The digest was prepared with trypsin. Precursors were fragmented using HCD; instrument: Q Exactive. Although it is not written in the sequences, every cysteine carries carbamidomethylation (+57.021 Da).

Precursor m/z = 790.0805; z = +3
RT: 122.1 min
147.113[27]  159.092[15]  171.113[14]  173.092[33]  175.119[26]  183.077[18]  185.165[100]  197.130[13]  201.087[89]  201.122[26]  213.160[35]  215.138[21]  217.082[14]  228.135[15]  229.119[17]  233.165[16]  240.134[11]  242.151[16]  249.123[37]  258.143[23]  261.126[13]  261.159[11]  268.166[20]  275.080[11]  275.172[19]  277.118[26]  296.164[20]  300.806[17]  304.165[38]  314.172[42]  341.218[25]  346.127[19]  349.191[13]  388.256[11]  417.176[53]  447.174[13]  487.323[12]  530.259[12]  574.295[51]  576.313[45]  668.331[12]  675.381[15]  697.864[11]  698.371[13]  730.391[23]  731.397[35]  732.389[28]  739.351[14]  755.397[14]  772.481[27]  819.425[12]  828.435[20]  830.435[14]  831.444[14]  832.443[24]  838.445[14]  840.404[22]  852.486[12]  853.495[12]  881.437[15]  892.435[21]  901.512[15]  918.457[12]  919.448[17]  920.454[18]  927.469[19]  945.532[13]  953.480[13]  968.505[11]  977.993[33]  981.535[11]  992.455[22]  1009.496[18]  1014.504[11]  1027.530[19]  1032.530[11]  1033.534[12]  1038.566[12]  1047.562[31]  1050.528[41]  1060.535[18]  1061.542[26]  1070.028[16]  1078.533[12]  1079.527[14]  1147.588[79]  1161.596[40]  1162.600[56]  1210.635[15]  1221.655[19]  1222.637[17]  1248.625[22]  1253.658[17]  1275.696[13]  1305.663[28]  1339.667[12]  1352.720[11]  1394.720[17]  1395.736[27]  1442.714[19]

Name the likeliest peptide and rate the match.
LVQLQCLAHGTPPLTYQWSR, confident, 99%

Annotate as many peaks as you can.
{"159.092": "imm W", "175.119": "y1", "185.165": "a2", "213.160": "b2", "341.218": "b3", "574.295": "y9++", "739.351": "y5", "838.445": "b7-NH3", "840.404": "y6", "953.480": "y7", "1014.504": "y17++", "1032.530": "y8-H2O", "1033.534": "y8-H2O M+1", "1050.528": "y8", "1070.028": "y18-NH3++", "1078.533": "y18++", "1147.588": "y9", "1221.655": "b11", "1248.625": "y10", "1305.663": "y11", "1442.714": "y12"}

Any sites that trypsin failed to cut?
None present.